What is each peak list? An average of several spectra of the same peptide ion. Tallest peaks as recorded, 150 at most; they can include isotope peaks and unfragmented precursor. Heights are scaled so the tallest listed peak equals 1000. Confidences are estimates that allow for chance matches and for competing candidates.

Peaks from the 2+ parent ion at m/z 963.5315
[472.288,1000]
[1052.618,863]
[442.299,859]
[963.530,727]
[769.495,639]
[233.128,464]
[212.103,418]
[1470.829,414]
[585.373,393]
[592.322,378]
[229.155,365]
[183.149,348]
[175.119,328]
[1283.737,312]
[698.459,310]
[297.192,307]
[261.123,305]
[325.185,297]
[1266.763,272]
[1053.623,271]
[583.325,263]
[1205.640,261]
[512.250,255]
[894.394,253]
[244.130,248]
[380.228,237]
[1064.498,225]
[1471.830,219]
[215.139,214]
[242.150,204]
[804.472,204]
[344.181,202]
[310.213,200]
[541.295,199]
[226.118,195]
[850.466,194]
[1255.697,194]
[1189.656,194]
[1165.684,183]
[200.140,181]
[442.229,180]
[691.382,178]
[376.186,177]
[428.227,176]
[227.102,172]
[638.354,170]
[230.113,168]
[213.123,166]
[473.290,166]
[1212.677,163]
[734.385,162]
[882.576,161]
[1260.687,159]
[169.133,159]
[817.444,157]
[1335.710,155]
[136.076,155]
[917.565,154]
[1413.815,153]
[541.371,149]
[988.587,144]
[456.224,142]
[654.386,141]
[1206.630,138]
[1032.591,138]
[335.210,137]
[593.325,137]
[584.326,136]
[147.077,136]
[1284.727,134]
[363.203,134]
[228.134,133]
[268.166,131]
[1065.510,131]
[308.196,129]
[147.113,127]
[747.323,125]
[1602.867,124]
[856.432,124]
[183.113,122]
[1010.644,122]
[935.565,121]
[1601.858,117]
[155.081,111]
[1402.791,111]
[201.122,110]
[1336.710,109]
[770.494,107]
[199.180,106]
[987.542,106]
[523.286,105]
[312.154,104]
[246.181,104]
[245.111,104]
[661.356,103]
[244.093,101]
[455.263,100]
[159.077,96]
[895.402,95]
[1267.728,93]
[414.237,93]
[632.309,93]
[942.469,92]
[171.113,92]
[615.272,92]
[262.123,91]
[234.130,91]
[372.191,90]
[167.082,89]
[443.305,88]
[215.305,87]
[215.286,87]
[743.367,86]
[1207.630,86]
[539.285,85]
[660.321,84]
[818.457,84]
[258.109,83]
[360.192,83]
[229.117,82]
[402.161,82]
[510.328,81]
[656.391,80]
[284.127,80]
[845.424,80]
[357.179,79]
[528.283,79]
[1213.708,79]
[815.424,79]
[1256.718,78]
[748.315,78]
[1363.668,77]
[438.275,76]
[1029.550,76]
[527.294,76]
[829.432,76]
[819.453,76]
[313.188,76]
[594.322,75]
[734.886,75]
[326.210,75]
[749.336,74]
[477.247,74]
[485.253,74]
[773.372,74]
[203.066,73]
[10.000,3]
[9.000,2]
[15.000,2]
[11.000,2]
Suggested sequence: GGPLMGFTLPWLDVPVVK - almost certain
PTMs: none | Calculated mass: 1925.0485 Da | Intensity explained: 31% | Cleavages seen: 13 of 17 | Protein match: Ion-translocating oxidoreductase complex subunit C (rsxC, P77611) | Order taken from the database: G1-P3, P10-W11, P15-V16
Ions assigned:
147.113  y1
212.103  b3
229.155  y2-NH3
246.181  y2
268.166  GPL internal
297.192  a4
312.154  DVP internal
325.185  b4
428.227  a5
442.299  y4
443.305  y4 iso1
456.224  b5
512.250  PWLD internal
541.371  y5
656.391  y6
660.321  b7
743.367  b8-H2O
769.495  y7
770.494  y7 iso1
856.432  b9-H2O
963.530  p++
1052.618  y9
1053.623  y9 iso1
1165.684  y10
1266.763  y11
1413.815  y12
1470.829  y13
1471.830  y13 iso1
1601.858  y14
1602.867  y14 iso1

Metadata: The sample analysed here came from Escherichia coli. Fragmentation technique: HCD.